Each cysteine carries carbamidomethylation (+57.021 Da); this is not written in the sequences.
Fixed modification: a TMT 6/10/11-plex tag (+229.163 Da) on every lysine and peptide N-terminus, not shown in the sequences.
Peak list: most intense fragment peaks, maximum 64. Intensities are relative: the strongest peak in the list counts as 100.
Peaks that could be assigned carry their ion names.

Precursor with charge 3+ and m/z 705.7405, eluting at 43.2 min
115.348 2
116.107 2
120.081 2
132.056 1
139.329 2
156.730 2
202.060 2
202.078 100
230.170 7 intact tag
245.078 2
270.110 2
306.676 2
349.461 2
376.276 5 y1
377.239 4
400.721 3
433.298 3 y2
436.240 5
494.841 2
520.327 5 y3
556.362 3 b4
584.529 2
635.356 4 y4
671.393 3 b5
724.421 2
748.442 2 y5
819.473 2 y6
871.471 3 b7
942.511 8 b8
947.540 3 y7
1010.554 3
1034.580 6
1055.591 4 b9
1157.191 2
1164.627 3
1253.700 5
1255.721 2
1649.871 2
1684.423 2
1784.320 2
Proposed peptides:
1) GGVIDEAALIQALDSGK - almost certain
Calculated monoisotopic mass: 2114.1989 Da
Mass error: +0.4 ppm
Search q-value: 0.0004

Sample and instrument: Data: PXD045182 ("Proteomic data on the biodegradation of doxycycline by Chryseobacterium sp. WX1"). This sample is of Chryseobacterium sp. P567 origin. Experimental condition: strain: WX1; material: cells; time: 24 h; medium: doxycycline degradation medium. enzyme=trypsin. Fragmentation was carried out by HCD, with Orbitrap Exploris 480 as the instrument.